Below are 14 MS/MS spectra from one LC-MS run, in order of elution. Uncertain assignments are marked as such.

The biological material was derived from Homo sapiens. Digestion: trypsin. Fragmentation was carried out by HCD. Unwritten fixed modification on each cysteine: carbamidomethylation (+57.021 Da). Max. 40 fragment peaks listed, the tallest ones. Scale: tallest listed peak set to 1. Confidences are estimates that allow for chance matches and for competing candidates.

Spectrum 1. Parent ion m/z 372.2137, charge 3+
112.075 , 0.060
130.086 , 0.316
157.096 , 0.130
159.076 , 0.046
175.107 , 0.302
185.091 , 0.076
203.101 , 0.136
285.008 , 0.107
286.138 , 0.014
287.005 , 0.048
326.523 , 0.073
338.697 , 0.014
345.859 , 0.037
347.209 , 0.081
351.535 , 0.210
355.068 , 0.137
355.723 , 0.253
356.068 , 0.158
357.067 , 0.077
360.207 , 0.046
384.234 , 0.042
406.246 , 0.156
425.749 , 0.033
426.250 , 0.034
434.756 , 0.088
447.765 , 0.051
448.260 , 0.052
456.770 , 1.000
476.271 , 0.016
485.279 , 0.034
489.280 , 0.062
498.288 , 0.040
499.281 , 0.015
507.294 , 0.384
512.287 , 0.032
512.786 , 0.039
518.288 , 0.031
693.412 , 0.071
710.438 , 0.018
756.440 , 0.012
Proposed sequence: TTTTPGRKPR - 0.90
Intensity explained: 58%
Peak labels: a2 = 175.107, b2-H2O = 185.091, b2 = 203.101, b3-H2O = 286.138, y6-NH3^2 = 347.209, y6^2 = 355.723, y7^2 = 406.246, y8-H2O^2 = 447.765, y8-NH3^2 = 448.260, y8^2 = 456.770, y9-H2O^2 = 498.288, y9^2 = 507.294, y6-NH3 = 693.412, y6 = 710.438

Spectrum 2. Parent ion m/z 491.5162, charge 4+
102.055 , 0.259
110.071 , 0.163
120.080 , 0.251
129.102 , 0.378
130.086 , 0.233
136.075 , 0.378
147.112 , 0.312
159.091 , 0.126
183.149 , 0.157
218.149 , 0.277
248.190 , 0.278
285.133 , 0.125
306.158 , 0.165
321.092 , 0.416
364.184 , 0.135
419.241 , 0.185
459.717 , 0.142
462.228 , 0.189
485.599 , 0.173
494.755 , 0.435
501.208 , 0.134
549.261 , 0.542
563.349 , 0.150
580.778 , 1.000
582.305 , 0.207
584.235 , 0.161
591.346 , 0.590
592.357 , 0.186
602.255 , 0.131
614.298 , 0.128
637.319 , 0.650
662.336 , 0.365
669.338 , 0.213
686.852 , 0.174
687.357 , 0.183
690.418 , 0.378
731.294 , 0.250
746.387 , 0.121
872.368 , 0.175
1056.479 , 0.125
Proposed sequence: KVTYVVIGDGRDEEIAAK - 0.90
Intensity explained: 52%
Peak labels: imm. E = 102.055, y1-H2O = 129.102, y1-NH3 = 130.086, imm. Y = 136.075, y1 = 147.112, y2 = 218.149, int VTY = 364.184, y9^2 = 494.755, a5 = 563.349, y11^2 = 580.778, b5 = 591.346, y12^2 = 637.319, y13^2 = 686.852, y13^2 13C = 687.357, b6 = 690.418

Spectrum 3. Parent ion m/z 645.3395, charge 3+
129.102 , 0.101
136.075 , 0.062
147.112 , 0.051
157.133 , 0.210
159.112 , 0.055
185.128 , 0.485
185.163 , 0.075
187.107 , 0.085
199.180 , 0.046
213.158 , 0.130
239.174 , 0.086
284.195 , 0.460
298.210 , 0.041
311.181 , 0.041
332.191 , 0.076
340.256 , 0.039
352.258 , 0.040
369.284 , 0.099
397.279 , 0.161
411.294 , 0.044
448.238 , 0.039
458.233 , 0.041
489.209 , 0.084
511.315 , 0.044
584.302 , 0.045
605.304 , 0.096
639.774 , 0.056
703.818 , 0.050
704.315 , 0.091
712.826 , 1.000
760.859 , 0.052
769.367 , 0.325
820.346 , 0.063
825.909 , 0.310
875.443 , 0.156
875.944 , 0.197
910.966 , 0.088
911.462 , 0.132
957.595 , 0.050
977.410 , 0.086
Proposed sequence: LAVLLPGRHPCDCLGQK - 0.99
Intensity explained: 86%
Peak labels: y1-H2O = 129.102, y1 = 147.112, a2 = 157.133, b2 = 185.128, int VL-CO = 185.163, int VL = 213.158, b3 = 284.195, int PGR = 311.181, y3 = 332.191, a4 = 369.284, b4 = 397.279, int PGRH = 448.238, y8^2 = 489.209, y5 = 605.304, y12-H2O^2 = 703.818, y12-NH3^2 = 704.315, y12^2 = 712.826, y13-NH3^2 = 760.859, y13^2 = 769.367, y14^2 = 825.909, y15^2 = 875.443, y15^2 13C = 875.944, y16^2 = 910.966, y16^2 13C = 911.462, b9 = 957.595, y8 = 977.410

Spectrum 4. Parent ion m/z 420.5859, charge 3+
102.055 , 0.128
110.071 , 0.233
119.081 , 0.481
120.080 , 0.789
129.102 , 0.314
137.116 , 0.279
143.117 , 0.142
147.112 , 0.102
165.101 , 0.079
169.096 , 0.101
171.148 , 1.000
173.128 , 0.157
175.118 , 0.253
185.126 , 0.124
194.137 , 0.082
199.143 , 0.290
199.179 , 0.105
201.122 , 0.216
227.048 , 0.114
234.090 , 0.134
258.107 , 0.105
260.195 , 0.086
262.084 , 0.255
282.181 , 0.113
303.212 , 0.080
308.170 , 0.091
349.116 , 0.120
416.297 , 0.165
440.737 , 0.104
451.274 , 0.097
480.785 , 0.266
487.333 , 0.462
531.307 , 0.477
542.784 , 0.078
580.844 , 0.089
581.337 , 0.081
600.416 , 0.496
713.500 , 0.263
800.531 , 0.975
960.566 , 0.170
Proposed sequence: VVTCSLLALKR - 0.99
Intensity explained: 63%
Peak labels: a2 = 171.148, int VT-CO = 173.128, y1 = 175.118, int LA = 185.126, b2 = 199.143, int VT = 201.122, int TC-CO = 234.090, int TC = 262.084, b3-H2O = 282.181, y2 = 303.212, int TCS = 349.116, y3 = 416.297, y8^2 = 480.785, y4 = 487.333, y9^2 = 531.307, y10^2 = 580.844, y5 = 600.416, y6 = 713.500, y7 = 800.531, y8 = 960.566

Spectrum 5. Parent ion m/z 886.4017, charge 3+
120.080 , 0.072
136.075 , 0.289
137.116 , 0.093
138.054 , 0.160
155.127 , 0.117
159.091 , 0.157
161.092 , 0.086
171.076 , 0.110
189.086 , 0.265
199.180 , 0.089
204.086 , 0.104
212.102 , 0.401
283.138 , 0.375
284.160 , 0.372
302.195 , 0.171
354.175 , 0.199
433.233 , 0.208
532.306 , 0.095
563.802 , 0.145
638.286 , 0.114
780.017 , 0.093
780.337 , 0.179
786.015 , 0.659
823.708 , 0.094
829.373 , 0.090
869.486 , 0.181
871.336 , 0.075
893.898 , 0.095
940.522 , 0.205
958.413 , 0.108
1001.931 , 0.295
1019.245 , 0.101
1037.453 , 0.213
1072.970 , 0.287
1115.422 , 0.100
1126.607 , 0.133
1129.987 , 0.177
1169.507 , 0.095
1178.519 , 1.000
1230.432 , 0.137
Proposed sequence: TSIPNAASEEGDEDDWASNKVM(+15.99)FK - 0.90
Intensity explained: 54%
Peak labels: imm. F = 120.080, imm. W = 159.091, a2 = 161.092, b2-H2O = 171.076, b2 = 189.086, b3-H2O = 284.160, y9^2 = 563.802, y21^3 = 786.015, y22^3 = 823.708, y14^2 = 829.373, y15^2 = 893.898, y16^2 = 958.413, y17^2 = 1001.931, y18^2 = 1037.453, y19^2 = 1072.970, y20^2 = 1129.987, y21-H2O^2 = 1169.507, y21^2 = 1178.519

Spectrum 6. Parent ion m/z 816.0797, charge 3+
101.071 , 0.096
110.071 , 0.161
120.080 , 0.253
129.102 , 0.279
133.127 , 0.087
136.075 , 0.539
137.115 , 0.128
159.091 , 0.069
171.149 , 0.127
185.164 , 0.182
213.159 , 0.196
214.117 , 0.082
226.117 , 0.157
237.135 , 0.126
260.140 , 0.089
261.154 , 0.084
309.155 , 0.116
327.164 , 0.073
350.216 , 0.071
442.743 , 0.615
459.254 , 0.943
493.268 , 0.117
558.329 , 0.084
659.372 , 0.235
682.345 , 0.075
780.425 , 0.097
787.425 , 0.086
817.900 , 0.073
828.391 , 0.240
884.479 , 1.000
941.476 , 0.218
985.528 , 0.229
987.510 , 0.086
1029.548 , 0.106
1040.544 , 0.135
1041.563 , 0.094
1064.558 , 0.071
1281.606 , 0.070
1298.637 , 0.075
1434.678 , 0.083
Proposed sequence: MKYYELIVNGSYTPQTVPTGGK - 0.99
Intensity explained: 77%
Peak labels: imm. Q = 101.071, y1-H2O = 129.102, imm. Y = 136.075, int IV-CO = 185.164, int IV = 213.159, int VN = 214.117, int PQ = 226.117, b2 = 260.140, y3 = 261.154, int TPQ-H2O = 309.155, int TPQ = 327.164, y9^2 = 442.743, y5 = 459.254, y10^2 = 493.268, y7 = 659.372, y8 = 787.425, b6 = 828.391, y9 = 884.479, b7 = 941.476, y10 = 985.528, b8 = 1040.544, b11-NH3 = 1281.606, b11 = 1298.637

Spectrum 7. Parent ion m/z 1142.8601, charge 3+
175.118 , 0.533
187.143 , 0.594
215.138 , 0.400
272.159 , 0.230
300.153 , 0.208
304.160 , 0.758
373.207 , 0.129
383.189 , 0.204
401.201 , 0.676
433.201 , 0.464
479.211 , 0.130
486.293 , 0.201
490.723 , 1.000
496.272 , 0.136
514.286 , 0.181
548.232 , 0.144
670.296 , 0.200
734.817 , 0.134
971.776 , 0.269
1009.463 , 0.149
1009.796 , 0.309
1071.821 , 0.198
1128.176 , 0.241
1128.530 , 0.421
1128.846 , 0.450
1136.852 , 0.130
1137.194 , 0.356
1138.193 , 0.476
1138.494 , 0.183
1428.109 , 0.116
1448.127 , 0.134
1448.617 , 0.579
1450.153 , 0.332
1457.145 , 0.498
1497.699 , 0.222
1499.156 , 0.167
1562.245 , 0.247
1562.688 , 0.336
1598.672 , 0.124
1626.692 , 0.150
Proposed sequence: TLGEIPTYGLAGNREEQEELMDFERDEER - 0.90
Intensity explained: 65%
Peak labels: y1 = 175.118, a2 = 187.143, b2 = 215.138, b3 = 272.159, int LGE = 300.153, y2 = 304.160, a4 = 373.207, b4-H2O = 383.189, b4 = 401.201, y3 = 433.201, a5 = 486.293, y7^2 = 490.723, b5-H2O = 496.272, b5 = 514.286, y4 = 548.232, y10^2 = 670.296, y11^2 = 734.817, precursor-H2O^3 = 1136.852, precursor-NH3^3 = 1137.194, y24-H2O^2 = 1448.127, y24-NH3^2 = 1448.617, y24^2 = 1457.145, b26^2 = 1497.699

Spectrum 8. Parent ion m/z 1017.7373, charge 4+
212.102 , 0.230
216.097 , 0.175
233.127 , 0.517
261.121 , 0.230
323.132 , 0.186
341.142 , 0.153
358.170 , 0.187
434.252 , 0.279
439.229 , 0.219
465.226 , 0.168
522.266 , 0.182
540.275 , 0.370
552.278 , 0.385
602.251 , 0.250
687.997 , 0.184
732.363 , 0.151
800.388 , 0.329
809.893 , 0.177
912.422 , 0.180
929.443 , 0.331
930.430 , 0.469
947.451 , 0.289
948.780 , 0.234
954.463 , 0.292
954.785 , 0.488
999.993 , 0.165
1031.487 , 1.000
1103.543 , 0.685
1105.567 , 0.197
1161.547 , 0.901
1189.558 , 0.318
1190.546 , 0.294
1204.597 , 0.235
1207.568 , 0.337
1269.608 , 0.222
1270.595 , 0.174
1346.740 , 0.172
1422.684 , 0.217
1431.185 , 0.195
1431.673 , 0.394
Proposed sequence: QTQFGGLNTPYPGGLNTPYPGGMTPGLM(+15.99)TPGTGELDMRK - 0.85
Intensity explained: 75%
Peak labels: b2-H2O = 212.102, int NT = 216.097, int PY-CO = 233.127, int PY = 261.121, b3-NH3 = 341.142, b3 = 358.170, y3 = 434.252, int PGGLN = 439.229, y15^3 = 540.275, y10^2 = 552.278, b6-NH3 = 602.251, y20^3 = 687.997, b7 = 732.363, y15^2 = 809.893, b9-H2O = 929.443, b9-NH3 = 930.430, b9 = 947.451, y18^2 = 954.463, y20^2 = 1031.487, y10 = 1103.543, y22^2 = 1161.547, b11-H2O = 1189.558, b11-NH3 = 1190.546, y11 = 1204.597, b11 = 1207.568, y28-NH3^2 = 1422.684, y28^2 = 1431.185

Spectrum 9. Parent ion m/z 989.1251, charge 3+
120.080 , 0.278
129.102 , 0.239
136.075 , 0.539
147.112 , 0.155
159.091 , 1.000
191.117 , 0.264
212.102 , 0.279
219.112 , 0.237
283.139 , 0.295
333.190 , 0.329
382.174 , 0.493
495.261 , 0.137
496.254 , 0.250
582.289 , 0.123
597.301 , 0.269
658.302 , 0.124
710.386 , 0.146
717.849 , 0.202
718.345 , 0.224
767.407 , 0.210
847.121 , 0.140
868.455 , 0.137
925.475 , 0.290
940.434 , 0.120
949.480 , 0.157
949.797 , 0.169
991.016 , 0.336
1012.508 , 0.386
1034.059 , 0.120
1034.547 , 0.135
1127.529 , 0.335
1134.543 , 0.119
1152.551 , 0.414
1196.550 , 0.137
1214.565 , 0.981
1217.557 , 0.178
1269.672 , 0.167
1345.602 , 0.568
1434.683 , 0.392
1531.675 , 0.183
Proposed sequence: AFYLSKPDETPNAWMSDSGTGLTYWK - 0.99
Intensity explained: 85%
Peak labels: imm. F = 120.080, y1-H2O = 129.102, imm. Y = 136.075, y1 = 147.112, imm. W = 159.091, a2 = 191.117, int PN = 212.102, b2 = 219.112, int PNA = 283.139, y2 = 333.190, b3 = 382.174, b4 = 495.261, y3 = 496.254, b5 = 582.289, y4 = 597.301, b6 = 710.386, b13^2 = 717.849, b13^2 13C = 718.345, y6 = 767.407, y7 = 868.455, y8 = 925.475, y9 = 1012.508, y10 = 1127.529, b10-H2O = 1134.543, b10 = 1152.551, y11-H2O = 1196.550, y11 = 1214.565, y12 = 1345.602, b13 = 1434.683, y13 = 1531.675

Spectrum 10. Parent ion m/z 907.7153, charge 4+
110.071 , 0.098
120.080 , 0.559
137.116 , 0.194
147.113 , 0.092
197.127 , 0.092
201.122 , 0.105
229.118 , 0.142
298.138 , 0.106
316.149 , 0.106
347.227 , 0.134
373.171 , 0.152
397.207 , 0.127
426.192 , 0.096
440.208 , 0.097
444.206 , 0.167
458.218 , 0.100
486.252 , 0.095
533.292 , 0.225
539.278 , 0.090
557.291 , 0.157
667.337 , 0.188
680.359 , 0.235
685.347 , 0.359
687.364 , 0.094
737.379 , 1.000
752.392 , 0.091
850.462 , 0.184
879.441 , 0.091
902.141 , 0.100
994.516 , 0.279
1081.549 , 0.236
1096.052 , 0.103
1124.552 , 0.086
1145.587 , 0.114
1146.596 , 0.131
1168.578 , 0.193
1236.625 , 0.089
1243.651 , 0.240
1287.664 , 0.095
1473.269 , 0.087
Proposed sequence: IDSVAAQPTATSPVVYTRPAISSFSSSGIGFGESLK - 0.90
Intensity explained: 79%
Peak labels: imm. F = 120.080, y1 = 147.113, int PV = 197.127, a2 = 201.122, b2 = 229.118, b3-H2O = 298.138, b3 = 316.149, y3 = 347.227, int DSVA = 373.171, b4-H2O = 397.207, b5 = 486.252, y5 = 533.292, b6-H2O = 539.278, b6 = 557.291, b7-H2O = 667.337, y6 = 680.359, b7 = 685.347, y7 = 737.379, y8 = 850.462, y35^4 = 879.441, y10 = 994.516, y11 = 1081.549, y21^2 = 1096.052, b12-H2O = 1124.552, y22^2 = 1145.587, y12 = 1168.578, y24^2 = 1243.651

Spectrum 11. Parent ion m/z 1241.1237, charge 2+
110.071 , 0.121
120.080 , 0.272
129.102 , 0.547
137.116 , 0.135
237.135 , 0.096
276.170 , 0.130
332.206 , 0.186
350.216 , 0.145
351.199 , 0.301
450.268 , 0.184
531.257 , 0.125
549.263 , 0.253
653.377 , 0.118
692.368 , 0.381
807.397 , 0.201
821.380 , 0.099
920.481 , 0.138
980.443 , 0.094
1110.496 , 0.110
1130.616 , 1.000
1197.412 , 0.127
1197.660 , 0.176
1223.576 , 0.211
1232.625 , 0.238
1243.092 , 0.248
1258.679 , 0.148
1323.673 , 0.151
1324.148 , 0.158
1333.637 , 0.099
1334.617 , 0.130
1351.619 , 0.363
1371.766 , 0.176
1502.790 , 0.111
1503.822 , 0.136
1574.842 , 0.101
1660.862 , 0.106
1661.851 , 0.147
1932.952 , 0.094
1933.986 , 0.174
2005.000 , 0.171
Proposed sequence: DSFKAGGSASAMLQPLLDNQVGFK - 0.90
Intensity explained: 69%
Peak labels: imm. F = 120.080, y1-H2O = 129.102, y2-H2O = 276.170, y3 = 351.199, y4 = 450.268, b5-H2O = 531.257, b5 = 549.263, y6 = 692.368, y7 = 807.397, b9 = 821.380, y8 = 920.481, b12 = 1110.496, y10 = 1130.616, b13 = 1223.576, precursor-NH3^2 = 1232.625, y11 = 1258.679, b14-H2O = 1333.637, b14-NH3 = 1334.617, b14 = 1351.619, y12 = 1371.766, y13 = 1502.790, y15 = 1660.862, y19 = 1932.952

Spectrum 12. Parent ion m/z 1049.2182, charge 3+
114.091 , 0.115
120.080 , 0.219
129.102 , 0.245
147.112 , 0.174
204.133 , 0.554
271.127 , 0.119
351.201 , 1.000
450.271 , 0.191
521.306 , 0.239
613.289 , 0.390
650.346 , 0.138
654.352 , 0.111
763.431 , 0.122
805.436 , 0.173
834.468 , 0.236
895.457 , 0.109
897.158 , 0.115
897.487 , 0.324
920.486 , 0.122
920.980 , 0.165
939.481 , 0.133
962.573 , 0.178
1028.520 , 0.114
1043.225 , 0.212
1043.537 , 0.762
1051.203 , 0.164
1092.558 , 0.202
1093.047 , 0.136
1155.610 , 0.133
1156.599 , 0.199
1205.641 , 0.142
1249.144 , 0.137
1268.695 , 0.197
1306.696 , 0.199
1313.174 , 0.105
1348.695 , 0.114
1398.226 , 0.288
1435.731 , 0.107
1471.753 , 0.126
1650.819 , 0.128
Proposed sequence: (+42.01)-VEADRPGKLFIGGLNTETNEKALEAVFGK - 0.99
Intensity explained: 89%
Peak labels: a1 = 114.091, imm. F = 120.080, y1-H2O = 129.102, y1 = 147.112, y2 = 204.133, b2 = 271.127, y3 = 351.201, y4 = 450.271, y5 = 521.306, b5 = 613.289, y6 = 650.346, b12-H2O^2 = 654.352, y7 = 763.431, b15^2 = 805.436, y8 = 834.468, b8 = 895.457, b17^2 = 920.486, b17^2 13C = 920.980, y18^2 = 939.481, y9 = 962.573, precursor-H2O^3 = 1043.225, precursor-NH3^3 = 1043.537, b20^2 = 1092.558, b10 = 1155.610, b21^2 = 1156.599, y11 = 1205.641, b11 = 1268.695, y12 = 1306.696, b24^2 = 1313.174, b25^2 = 1348.695, b26^2 = 1398.226, y13 = 1435.731, b27^2 = 1471.753, y15 = 1650.819

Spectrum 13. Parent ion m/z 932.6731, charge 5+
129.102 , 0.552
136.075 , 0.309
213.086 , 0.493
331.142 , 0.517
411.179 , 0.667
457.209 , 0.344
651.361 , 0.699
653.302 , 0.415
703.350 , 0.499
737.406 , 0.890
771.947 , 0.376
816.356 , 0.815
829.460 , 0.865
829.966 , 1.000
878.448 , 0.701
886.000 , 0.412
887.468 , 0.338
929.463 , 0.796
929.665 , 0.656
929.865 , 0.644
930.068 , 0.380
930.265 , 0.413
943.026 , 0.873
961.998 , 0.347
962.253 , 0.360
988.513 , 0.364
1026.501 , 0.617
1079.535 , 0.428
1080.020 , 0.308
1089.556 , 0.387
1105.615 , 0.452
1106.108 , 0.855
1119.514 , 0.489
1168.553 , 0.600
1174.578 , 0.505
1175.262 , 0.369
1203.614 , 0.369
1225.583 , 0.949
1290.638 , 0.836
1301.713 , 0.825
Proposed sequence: CIHLEYPLLAEYDFRNDSVNPDINIDLKPTAVLRPYQEK - 0.90
Intensity explained: 57%
Peak labels: y1-H2O = 129.102, imm. Y = 136.075, int PD = 213.086, b3 = 411.179, b7^2 = 457.209, y11^2 = 651.361, b5 = 653.302, y19^3 = 737.406, y13^2 = 771.947, b6 = 816.356, y14^2 = 829.460, y14^2 13C = 829.966, y15^2 = 886.000, y16^2 = 943.026, b8 = 1026.501, y19^2 = 1105.615, y19^2 13C = 1106.108, b19^2 = 1168.553, b20^2 = 1225.583, y11 = 1301.713

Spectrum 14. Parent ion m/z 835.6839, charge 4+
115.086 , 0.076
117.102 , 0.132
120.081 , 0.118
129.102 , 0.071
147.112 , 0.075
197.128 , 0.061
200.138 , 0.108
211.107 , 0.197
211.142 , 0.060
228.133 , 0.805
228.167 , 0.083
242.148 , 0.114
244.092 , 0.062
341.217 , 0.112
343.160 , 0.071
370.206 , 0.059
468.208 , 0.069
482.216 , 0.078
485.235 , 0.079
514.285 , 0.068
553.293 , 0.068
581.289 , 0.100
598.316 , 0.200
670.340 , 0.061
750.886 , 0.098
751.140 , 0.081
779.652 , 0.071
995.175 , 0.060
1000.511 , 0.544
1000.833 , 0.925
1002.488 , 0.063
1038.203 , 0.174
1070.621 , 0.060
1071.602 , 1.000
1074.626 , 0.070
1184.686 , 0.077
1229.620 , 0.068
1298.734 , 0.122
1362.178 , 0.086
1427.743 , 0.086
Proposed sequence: VQLPTETLQELLDLHRDSEREAIEVFMK - 0.55
Peak labels: imm. F = 120.081, y1-H2O = 129.102, y1 = 147.112, a2 = 200.138, b2-NH3 = 211.107, b2 = 228.133, b3 = 341.217, y12^3 = 485.235, y9-NH3^2 = 553.293, int PTETLQ = 670.340, y25^3 = 1000.511, y26^3 = 1038.203, y20^2 = 1229.620